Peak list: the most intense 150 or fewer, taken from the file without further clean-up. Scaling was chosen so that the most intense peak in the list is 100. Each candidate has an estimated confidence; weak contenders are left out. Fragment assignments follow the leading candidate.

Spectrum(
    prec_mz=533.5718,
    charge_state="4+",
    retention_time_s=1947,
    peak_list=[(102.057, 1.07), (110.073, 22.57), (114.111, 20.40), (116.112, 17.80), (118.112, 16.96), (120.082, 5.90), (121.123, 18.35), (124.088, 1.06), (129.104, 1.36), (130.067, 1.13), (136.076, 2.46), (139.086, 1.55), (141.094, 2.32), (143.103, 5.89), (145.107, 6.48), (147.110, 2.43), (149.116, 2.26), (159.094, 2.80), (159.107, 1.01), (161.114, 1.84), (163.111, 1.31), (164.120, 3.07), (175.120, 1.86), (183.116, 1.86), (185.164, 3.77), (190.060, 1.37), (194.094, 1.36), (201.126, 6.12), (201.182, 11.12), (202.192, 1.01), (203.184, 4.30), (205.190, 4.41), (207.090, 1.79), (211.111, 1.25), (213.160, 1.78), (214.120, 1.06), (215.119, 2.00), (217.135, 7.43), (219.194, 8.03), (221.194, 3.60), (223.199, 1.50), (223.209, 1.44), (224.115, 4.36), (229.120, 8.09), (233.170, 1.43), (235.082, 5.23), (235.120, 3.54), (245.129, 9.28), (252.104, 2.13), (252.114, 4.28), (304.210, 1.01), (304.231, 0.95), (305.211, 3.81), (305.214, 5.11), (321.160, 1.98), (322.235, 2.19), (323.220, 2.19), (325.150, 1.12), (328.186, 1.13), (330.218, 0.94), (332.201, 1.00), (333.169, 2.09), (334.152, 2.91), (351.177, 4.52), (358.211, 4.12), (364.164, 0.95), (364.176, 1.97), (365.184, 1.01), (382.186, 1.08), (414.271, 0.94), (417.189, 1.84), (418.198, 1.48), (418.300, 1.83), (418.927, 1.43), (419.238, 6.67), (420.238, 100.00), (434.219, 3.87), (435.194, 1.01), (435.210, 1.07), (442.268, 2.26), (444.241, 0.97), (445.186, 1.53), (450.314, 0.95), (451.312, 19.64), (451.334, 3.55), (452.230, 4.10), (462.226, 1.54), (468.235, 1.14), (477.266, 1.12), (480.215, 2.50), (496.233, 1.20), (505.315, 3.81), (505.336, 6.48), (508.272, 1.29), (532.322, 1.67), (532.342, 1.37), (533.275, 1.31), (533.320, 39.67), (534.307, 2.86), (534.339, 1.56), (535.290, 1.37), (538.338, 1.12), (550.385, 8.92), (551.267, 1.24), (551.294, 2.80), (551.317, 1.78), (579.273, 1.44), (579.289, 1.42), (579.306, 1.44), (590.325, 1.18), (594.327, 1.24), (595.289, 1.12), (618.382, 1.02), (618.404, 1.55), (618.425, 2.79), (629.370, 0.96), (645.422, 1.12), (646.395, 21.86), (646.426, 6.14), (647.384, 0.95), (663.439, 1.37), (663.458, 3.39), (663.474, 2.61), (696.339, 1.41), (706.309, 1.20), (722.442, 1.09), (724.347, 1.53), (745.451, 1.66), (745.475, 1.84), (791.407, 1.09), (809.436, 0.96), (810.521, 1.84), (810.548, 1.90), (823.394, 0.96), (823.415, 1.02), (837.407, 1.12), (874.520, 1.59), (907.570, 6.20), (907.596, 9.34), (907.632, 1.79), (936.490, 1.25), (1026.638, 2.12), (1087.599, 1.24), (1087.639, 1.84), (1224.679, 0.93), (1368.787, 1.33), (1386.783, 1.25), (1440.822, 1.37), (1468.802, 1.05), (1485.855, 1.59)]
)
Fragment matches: 451.312 is y1 +K(itraq8), 550.385 is y2 +V, 663.474 is y3 +I, 810.548 is y4 +F, 907.596 is y5 +P, 1386.783 is y9, 1485.855 is y10 +V, 420.238 is b1 +(itraq8)-D, 646.395 is b3 +IL, 745.475 is b4 +V, 874.520 is b5 +E, 1087.639 is b7 +VN, 1224.679 is b8 +H, 1468.802 is b10 +PF, 1368.787 is y9-H2O, 505.336 is a2, 618.404 is a3, 1440.822 is a10, 328.186 is int(VEV), 351.177 is int(VNH), 358.211 is int(PFI), 382.186 is int(HPF), 496.233 is int(NHPF), 110.073 is immonium H, 305.211 is cleaved tag, 114.111 is tag reporter, 116.112 is tag reporter, 118.112 is tag reporter, 121.123 is tag reporter
Leading candidate: (itraq8)-DILVEVNHPFIVK(itraq8) (firm)
Formula: C86[13C]14H163N23[15N]2O25
Calculated mass: 2130.2662 Da
Measured neutral mass: 2130.258 Da
Order taken from the database: V6-N7

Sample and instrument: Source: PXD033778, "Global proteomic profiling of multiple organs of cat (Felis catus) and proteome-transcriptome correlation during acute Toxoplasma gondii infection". Organism(s): Felis catus. Conditions of this sample: time: 7 days post-infection. The proteins had been digested by trypsin. Which instrument? TripleTOF 5600.